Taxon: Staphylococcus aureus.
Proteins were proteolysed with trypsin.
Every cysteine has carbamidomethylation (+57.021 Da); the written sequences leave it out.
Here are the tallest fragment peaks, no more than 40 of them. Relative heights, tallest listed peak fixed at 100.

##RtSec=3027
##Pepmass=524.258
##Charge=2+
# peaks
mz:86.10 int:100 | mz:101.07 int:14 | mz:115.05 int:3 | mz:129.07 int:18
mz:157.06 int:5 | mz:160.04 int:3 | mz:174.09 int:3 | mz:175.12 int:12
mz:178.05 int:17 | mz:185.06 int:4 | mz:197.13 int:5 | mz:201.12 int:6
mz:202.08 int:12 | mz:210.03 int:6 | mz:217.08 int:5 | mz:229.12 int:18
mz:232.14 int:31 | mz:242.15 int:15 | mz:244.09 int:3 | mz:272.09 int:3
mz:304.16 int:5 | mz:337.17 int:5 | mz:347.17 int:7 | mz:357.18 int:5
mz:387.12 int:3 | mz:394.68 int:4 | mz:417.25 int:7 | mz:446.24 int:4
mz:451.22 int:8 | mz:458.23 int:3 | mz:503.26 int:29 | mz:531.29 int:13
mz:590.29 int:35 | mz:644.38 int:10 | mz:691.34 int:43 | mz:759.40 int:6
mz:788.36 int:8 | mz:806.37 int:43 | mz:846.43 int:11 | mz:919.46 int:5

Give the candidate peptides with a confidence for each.
GALDTSGVDGR
Confidence: 99%

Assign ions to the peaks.
86.10 -> immonium L/I, 806.37 -> y8, 691.34 -> y7, 590.29 -> y6, 232.14 -> y2, 503.26 -> y5, 229.12 -> internal LD, 129.07 -> b2, 242.15 -> b3, 101.07 -> a2, 175.12 -> y1, 451.22 -> y9-H2O++, 788.36 -> y8-H2O, 347.17 -> y3, 201.12 -> internal LD-CO, 217.08 -> internal DT, 357.18 -> b4, 919.46 -> y9, 337.17 -> y7-H2O++, 394.68 -> y8-H2O++, 446.24 -> y4, 458.23 -> b5

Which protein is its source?
Small ribosomal subunit protein uS12 (rpsL, P0A0G7), residues 113 to 123.

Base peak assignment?
The peak at m/z 86.10 belongs to immonium L/I, i.e. the immonium ion of leucine or isoleucine.